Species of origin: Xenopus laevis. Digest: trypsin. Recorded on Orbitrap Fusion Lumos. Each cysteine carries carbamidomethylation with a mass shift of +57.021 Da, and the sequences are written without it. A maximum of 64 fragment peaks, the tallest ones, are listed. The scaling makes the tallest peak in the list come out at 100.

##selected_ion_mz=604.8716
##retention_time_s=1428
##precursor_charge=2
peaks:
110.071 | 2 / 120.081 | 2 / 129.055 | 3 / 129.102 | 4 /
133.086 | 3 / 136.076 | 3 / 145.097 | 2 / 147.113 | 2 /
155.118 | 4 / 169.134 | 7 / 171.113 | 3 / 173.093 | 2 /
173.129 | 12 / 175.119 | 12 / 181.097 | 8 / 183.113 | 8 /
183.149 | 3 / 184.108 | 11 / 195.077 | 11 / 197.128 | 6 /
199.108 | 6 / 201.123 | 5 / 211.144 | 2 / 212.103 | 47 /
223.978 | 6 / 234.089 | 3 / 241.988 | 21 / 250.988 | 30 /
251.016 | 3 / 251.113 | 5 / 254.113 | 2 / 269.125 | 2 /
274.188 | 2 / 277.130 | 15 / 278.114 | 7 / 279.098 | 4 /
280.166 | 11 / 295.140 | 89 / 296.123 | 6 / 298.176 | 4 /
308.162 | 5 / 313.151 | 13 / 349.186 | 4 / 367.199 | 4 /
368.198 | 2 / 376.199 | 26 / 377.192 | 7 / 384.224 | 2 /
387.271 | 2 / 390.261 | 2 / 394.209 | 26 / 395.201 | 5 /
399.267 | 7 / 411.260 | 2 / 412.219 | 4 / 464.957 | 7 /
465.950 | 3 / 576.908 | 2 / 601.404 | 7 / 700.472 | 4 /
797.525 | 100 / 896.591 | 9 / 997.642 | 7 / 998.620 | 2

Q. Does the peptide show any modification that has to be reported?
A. No, nothing to report.

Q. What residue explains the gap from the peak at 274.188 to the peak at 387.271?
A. The step is 113.083; leucine or isoleucine (L/I) has residue mass 113.084 and matches it.

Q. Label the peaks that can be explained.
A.
m/z 175.119: y1
m/z 274.188: y2
m/z 387.271: y3
m/z 601.404: y5
m/z 700.472: y6
m/z 797.525: y7
m/z 399.267: y7++
m/z 896.591: y8
m/z 997.642: y9
m/z 212.103: b2
m/z 313.151: b3
m/z 412.219: b4
m/z 390.261: y7-H2O++
m/z 195.077: b2-NH3
m/z 295.140: b3-H2O
m/z 296.123: b3-NH3
m/z 394.209: b4-H2O
m/z 184.108: a2
m/z 384.224: a4
m/z 169.134: int VP-CO
m/z 171.113: int PT-CO
m/z 173.129: int TV-CO
m/z 181.097: int PT-H2O
m/z 183.113: int TV-H2O
m/z 197.128: int VP
m/z 199.108: int PT
m/z 201.123: int TV
m/z 280.166: int PTV-H2O
m/z 298.176: int PTV
m/z 411.260: int PVTL

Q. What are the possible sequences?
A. NPTVPVTLLVR
Probability correct: 99%
Could also be: none close

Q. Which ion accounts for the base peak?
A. m/z 797.525 is identified as y7, representing the last 7 residues (PVTLLVR), charge 1+.

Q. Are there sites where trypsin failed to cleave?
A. No.